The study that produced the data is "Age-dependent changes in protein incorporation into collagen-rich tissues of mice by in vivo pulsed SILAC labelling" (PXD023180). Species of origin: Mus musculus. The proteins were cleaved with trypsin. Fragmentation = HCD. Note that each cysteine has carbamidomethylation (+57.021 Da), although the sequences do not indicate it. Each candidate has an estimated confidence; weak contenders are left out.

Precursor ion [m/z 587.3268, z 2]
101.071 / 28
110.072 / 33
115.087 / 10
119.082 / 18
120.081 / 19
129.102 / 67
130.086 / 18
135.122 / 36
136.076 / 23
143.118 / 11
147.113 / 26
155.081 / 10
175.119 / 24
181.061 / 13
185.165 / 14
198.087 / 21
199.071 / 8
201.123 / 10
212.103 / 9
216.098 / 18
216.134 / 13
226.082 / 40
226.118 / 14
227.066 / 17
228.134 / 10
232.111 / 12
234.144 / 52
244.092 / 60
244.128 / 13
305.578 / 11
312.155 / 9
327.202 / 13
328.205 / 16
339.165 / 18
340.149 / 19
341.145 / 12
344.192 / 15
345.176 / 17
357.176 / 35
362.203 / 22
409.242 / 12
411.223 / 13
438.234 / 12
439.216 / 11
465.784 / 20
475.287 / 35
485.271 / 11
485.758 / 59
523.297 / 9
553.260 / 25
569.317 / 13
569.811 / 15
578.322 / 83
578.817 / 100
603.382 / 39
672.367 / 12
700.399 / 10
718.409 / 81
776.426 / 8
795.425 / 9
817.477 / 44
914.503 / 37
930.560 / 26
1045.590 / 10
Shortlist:
  QDLVDKLQSK, secure
Elemental formula: C50H88N14O18; Calculated mass: 1172.6401 Da; Explained intensity: 66%; Neutral mass: 1172.639 Da; Specificity: one end was not made by the enzyme; Order not fixed by the main ion series: none
Fragment assignments:
101.071 / 28 <a1>
110.072 / 33 <?>
115.087 / 10 <?>
119.082 / 18 <?>
120.081 / 19 <?>
129.102 / 67 <y1-H2O>
130.086 / 18 <y1-NH3>
135.122 / 36 <?>
136.076 / 23 <?>
143.118 / 11 <?>
147.113 / 26 <y1>
155.081 / 10 <?>
175.119 / 24 <?>
181.061 / 13 <?>
185.165 / 14 <?>
198.087 / 21 <?>
199.071 / 8 <?>
201.123 / 10 <?>
212.103 / 9 <?>
216.098 / 18 <a2>
216.134 / 13 <y2-H2O>
226.082 / 40 <b2-H2O>
226.118 / 14 <?>
227.066 / 17 <b2-NH3>
228.134 / 10 <?>
232.111 / 12 <?>
234.144 / 52 <y2>
244.092 / 60 <b2>
244.128 / 13 <int DK>
305.578 / 11 <?>
312.155 / 9 <?>
327.202 / 13 <?>
328.205 / 16 <?>
339.165 / 18 <b3-H2O>
340.149 / 19 <b3-NH3>
341.145 / 12 <?>
344.192 / 15 <y3-H2O>
345.176 / 17 <y3-NH3>
357.176 / 35 <b3>
362.203 / 22 <y3>
409.242 / 12 <y7 2+>
411.223 / 13 <?>
438.234 / 12 <b4-H2O>
439.216 / 11 <b4-NH3>
465.784 / 20 <y8 2+>
475.287 / 35 <y4>
485.271 / 11 <int DKLQ>
485.758 / 59 <?>
523.297 / 9 <y9 2+>
553.260 / 25 <b5-H2O>
569.317 / 13 <?>
569.811 / 15 <?>
578.322 / 83 <parent-H2O 2+>
578.817 / 100 <parent-NH3 2+>
603.382 / 39 <y5>
672.367 / 12 <?>
700.399 / 10 <y6-H2O>
718.409 / 81 <y6>
776.426 / 8 <?>
795.425 / 9 <b7-NH3>
817.477 / 44 <y7>
914.503 / 37 <?>
930.560 / 26 <y8>
1045.590 / 10 <y9>